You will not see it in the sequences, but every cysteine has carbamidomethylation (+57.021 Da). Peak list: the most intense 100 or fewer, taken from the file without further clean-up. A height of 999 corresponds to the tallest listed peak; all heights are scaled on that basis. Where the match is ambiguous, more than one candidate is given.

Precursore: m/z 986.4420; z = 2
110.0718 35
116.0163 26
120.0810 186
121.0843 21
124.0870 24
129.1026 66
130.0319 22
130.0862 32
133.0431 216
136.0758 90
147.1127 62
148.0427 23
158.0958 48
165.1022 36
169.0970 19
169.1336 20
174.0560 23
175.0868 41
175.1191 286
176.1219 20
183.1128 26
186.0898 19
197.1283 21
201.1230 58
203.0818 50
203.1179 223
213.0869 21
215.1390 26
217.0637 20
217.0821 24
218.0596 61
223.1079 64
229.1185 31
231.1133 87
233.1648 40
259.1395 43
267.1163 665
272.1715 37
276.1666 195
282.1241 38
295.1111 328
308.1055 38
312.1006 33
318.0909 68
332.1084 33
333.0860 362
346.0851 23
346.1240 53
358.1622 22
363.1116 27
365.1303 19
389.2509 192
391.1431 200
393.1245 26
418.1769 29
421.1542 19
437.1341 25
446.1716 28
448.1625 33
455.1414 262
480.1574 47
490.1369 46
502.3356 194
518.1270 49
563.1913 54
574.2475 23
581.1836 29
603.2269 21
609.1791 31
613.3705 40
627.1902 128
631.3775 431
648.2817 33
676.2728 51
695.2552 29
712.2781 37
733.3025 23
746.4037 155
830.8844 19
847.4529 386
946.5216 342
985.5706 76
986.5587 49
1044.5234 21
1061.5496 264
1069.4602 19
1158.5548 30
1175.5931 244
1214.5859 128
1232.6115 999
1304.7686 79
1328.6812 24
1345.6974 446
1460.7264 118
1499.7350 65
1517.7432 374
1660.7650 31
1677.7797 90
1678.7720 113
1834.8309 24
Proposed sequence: M[Oxidation]FCGDLGNDVTDELLTR, very high, 99%
Modifications: oxidation on M1; Monoisotopic mass: 1970.8714 Da; Mass error: -1.0 ppm; Intensity explained: 80%; Backbone bonds with an ion: 15 of 16; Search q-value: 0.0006; Observed mass: 1970.869 Da
Fragment annotation:
* 175.1191 = y1
* 276.1666 = y2
* 389.2509 = y3
* 502.3356 = y4
* 631.3775 = y5
* 746.4037 = y6
* 847.4529 = y7
* 946.5216 = y8
* 1061.5496 = y9
* 1175.5931 = y10
* 1232.6115 = y11
* 1345.6974 = y12
* 1460.7264 = y13
* 1517.7432 = y14
* 1677.7797 = y15
* 295.1111 = b2
* 455.1414 = b3
* 627.1902 = b5
* 259.1395 = y2-NH3
* 613.3705 = y5-H2O
* 1044.5234 = y9-NH3
* 1158.5548 = y10-NH3
* 1328.6812 = y12-NH3
* 1499.7350 = y14-H2O
* 830.8844 = y15-NH3^2+
* 231.1133 = b2-CH4SO
* 391.1431 = b3-CH4SO
* 437.1341 = b3-H2O
* 448.1625 = b4-CH4SO
* 563.1913 = b5-CH4SO
* 609.1791 = b5-H2O
* 676.2728 = b6-CH4SO
* 733.3025 = b7-CH4SO
* 267.1163 = a2
* 183.1128 = int(VT-H2O)
* 197.1283 = int(LT-H2O)
* 201.1230 = int(VT)
* 215.1390 = int(LT)
* 217.0821 = int(TD)
* 218.0596 = int(CG)
* 229.1185 = int(DL)
* 308.1055 = int(FC)
* 333.0860 = int(CGD)
* 346.1240 = int(TDE)
* 358.1622 = int(DEL)
* 365.1303 = int(FCG)
* 446.1716 = int(CGDL)
* 480.1574 = int(FCGD)
* 120.0810 = immonium F
* 133.0431 = immonium C(cam)
* 121.0843 = immonium F isotope
* 176.1219 = y1 isotope
* 1678.7720 = y15 isotope

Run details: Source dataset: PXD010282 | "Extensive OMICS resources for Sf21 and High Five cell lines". The study's record names Spodoptera frugiperda and Trichoplusia ni. Protease used: trypsin. Processing: isotope clusters collapsed and converted to charge 1; other peaks left as measured.